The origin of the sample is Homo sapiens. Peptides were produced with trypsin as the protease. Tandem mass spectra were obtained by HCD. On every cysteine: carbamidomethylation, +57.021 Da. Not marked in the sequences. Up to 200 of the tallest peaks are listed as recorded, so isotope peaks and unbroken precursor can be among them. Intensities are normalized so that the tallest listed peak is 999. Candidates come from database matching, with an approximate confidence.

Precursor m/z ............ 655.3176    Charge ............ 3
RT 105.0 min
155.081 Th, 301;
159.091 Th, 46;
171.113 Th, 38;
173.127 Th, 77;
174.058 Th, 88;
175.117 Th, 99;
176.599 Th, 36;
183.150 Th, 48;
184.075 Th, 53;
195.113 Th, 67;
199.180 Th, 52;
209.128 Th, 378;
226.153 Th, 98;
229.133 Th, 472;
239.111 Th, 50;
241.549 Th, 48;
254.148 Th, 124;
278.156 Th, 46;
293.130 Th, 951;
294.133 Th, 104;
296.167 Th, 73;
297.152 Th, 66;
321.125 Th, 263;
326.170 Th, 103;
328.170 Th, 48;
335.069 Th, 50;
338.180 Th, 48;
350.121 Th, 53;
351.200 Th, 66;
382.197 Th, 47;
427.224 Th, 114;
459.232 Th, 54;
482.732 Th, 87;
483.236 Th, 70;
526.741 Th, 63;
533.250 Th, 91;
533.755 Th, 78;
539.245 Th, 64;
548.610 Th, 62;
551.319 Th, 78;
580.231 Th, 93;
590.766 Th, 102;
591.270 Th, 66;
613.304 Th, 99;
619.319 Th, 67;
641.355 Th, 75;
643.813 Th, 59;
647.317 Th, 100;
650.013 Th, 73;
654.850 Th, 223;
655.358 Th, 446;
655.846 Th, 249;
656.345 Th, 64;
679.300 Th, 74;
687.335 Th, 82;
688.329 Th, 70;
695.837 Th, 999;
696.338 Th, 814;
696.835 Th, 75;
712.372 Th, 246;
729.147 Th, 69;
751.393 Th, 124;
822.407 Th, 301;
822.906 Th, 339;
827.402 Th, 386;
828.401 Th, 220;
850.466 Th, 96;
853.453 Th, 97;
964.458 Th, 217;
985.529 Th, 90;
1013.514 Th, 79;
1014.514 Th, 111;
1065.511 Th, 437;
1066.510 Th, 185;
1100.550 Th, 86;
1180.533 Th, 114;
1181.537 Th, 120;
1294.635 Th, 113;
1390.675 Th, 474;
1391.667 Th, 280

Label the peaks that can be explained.
175.117 y1, 338.180 y2, 613.304 y4, 712.372 y5, 827.402 y6, 964.458 y7, 482.732 y7++, 1065.511 y8, 533.250 y8++, 1180.533 y9, 590.766 y9++, 647.317 y10++, 1390.675 y11, 695.837 y11++, 822.407 y14++, 548.610 y14+++, 174.058 b1, 321.125 b2, 293.130 a2, 155.081 int PG, 239.111 int TH, 254.148 int PGV, 326.170 int PLD, 351.200 int PGVP, 679.300 int PLDTHD, 294.133 a2 13C, 483.236 y7++ 13C, 533.755 y8++ 13C, 591.270 y9++ 13C, 696.338 y11++ 13C, 696.835 y11++ 13C2, 822.906 y14++ 13C, 828.401 y6 13C, 1066.510 y8 13C, 1181.537 y9 13C, 1391.667 y11 13C

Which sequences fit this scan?
[+42.0106]-MFPGVPLDTHDVFQYR (confident)